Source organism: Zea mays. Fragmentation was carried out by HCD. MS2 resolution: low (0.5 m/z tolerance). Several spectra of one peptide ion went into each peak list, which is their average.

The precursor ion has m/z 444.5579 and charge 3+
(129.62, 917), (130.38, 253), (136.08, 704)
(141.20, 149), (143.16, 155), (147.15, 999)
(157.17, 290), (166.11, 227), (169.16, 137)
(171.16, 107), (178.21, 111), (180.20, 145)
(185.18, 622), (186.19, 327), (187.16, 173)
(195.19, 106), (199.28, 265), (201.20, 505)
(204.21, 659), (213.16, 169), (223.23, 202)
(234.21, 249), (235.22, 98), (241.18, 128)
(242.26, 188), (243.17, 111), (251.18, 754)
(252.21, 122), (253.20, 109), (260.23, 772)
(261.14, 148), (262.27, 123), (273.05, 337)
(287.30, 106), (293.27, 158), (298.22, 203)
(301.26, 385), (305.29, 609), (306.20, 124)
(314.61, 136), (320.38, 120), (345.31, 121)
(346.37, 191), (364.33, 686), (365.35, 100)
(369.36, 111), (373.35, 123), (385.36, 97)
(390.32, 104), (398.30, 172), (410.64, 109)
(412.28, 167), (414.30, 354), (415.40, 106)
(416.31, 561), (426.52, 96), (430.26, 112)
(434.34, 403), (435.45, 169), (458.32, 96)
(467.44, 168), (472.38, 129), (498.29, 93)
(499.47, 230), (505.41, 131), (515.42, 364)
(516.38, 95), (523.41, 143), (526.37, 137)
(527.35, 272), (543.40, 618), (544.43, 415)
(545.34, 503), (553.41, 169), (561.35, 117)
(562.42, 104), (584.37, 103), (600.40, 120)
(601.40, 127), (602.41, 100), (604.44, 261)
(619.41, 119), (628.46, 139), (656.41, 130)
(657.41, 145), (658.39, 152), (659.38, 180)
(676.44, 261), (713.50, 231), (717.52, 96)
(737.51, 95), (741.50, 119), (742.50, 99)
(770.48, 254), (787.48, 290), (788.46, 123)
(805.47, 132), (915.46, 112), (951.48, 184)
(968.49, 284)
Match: LLHYEGGQETGK
Posterior probability: 99%
Also possible: none in contention
Modifications: none
Chemical formula: C58H90N16O20
Theoretical neutral mass: 1330.6517 Da
Cleavages seen: 10 of 11
Matched peaks: imm Y 136.08 | y1 147.15 | a2 199.28 | y2 204.21 | y3 305.29 | b3 364.33 | b3 M+1 365.35 | y4 434.34 | b4 527.35 | y10++ 553.41 | y6 619.41 | b5 656.41 | y7 676.44 | b6 713.50 | b7 770.48 | y8 805.47 | y9 968.49